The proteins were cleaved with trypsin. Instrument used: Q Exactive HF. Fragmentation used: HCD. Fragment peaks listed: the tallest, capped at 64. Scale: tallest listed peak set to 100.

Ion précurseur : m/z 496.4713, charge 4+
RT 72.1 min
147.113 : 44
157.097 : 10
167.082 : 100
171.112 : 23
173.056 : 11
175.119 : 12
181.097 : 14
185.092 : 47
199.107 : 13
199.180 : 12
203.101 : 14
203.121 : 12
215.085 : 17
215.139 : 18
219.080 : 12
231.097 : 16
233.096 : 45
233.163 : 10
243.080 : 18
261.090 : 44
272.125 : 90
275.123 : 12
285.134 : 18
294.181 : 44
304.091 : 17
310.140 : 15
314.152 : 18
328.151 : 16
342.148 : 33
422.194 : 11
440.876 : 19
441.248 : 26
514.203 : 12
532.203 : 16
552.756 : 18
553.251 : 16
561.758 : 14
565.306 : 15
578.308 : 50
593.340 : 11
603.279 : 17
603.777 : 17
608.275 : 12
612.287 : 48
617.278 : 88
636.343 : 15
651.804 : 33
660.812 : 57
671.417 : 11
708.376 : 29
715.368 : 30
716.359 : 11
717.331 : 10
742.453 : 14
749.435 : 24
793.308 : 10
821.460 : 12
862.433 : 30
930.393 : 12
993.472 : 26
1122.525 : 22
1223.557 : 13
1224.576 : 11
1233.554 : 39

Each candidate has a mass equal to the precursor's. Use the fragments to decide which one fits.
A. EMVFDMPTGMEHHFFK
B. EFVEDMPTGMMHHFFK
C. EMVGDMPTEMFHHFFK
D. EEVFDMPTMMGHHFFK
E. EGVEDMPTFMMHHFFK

C; EMVGDMPTEMFHHFFK. b and y ions that find a matching peak: 6 for A, 5 for B, 15 for C, 5 for D and 5 for E.

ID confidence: high
Ions assigned: [(147.113, "y1+ +K"), (294.181, "y2+ +F"), (441.248, "y3+ +F"), (578.308, "y4+ +H"), (715.368, "y5+ +H"), (862.433, "y6+ +F"), (993.472, "y7+ +M"), (1122.525, "y8+ +E"), (561.758, "y8++"), (1223.557, "y9+ +T"), (612.287, "y9++"), (660.812, "y10++ +P"), (440.876, "y10+++"), (261.090, "b2+ +EM"), (532.203, "b5+ +VGD"), (552.756, "y8-H2O++"), (553.251, "y8-NH3++"), (603.279, "y9-H2O++"), (603.777, "y9-NH3++"), (651.804, "y10-H2O++"), (717.331, "y11-H2O++"), (243.080, "b2-H2O+"), (342.148, "b3-H2O+"), (233.096, "a2+"), (157.097, "int(VG)"), (171.112, "int(PT-CO)"), (173.056, "int(GD)"), (181.097, "int(PT-H2O)"), (199.107, "int(PT)"), (203.101, "int(TE-CO)"), (231.097, "int(TE)"), (272.125, "int(VGD)"), (275.123, "int(HH)"), (285.134, "int(FH)"), (310.140, "int(PTE-H2O)"), (328.151, "int(PTE)"), (422.194, "int(FHH)")]